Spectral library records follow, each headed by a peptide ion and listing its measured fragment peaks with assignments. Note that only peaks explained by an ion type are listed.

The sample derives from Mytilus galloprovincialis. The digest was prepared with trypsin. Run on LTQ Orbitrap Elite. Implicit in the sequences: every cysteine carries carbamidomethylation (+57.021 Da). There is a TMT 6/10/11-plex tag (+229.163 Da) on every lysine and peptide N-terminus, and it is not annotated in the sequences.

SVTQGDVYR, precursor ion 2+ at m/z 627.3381
101.071: 0.09 = Q immonium
136.076: 0.45 = Y immonium
158.092: 0.13 = y1-17
175.119: 0.66 = y1
230.170: 0.71 = tag ion
289.207: 0.12 = a1
301.115: 0.08 = QGD internal
317.202: 0.36 = b1
321.155: 0.27 = y2-17
338.183: 0.11 = y2
388.276: 0.13 = a2
402.162: 0.13 = TQGD internal
416.270: 0.24 = b2
437.251: 0.54 = y3
517.318: 0.19 = b3
800.403: 0.08 = b6-17
817.426: 1.00 = b6
838.402: 0.09 = y7
How sure: 99%

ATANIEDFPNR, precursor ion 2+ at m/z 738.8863
120.081: 0.12 = F immonium
175.119: 0.16 = y1
230.170: 1.00 = tag ion
272.135: 0.15 = y2-17
273.212: 0.18 = a1
301.207: 0.35 = b1
369.188: 0.29 = y3-17
386.214: 0.18 = y3
402.255: 0.11 = b2
473.290: 0.12 = b3
516.256: 0.08 = y4-17
533.283: 0.78 = y4
587.334: 0.29 = b4
672.423: 0.06 = a5
700.418: 0.08 = b5
944.489: 0.34 = b7
1004.479: 0.06 = y8
1075.511: 0.05 = y9
1176.559: 0.11 = y10
How sure: 99%

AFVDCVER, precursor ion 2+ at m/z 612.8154
120.081: 0.16 = F immonium
133.043: 0.23 = C(cam) immonium
175.119: 0.57 = y1
230.170: 1.00 = tag ion
273.212: 0.14 = a1
301.207: 0.21 = b1
448.276: 0.28 = b2
547.343: 0.18 = b3
563.261: 0.46 = y4
662.371: 0.58 = b4
794.407: 0.20 = a5
822.400: 0.14 = b5
924.422: 0.14 = y7
How sure: 99%